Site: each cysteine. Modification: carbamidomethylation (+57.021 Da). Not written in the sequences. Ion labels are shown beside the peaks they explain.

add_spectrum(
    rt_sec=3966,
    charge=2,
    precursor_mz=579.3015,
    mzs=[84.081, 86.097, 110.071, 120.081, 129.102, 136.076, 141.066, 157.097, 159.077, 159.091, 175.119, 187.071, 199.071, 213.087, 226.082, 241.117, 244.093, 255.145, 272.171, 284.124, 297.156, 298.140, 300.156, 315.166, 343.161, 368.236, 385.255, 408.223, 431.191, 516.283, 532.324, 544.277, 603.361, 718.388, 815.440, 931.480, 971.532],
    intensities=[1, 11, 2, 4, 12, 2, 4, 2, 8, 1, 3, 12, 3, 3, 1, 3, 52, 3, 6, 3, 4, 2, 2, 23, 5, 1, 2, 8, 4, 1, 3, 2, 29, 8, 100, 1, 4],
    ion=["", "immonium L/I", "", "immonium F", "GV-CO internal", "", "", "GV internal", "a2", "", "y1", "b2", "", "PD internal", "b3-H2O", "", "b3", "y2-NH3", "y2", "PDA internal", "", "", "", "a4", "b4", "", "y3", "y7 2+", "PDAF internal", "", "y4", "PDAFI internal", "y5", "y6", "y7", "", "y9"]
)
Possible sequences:
  N(+0.98)AGVPDAFIPR | 0.98
Modifications: deamidation on N1
Elemental formula: C52H80N14O16
Calculated mass: 1156.5877 Da
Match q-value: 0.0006
Organism: Sordaria macrospora
Order taken from the database: N1-A2

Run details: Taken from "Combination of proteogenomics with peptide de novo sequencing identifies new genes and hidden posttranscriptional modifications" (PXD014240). The sample was obtained from Sordaria macrospora. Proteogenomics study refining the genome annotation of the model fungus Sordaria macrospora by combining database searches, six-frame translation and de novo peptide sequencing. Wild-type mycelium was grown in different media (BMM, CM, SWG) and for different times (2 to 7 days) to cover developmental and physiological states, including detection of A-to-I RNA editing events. Sample conditions: strain: R19027 (wild type); genotype: wild type; genome: PRJNA391581; material: mycelium; time: 7 days; medium: BMM liquid medium; method: trypsin digestion, pH 8. The sample was digested using trypsin.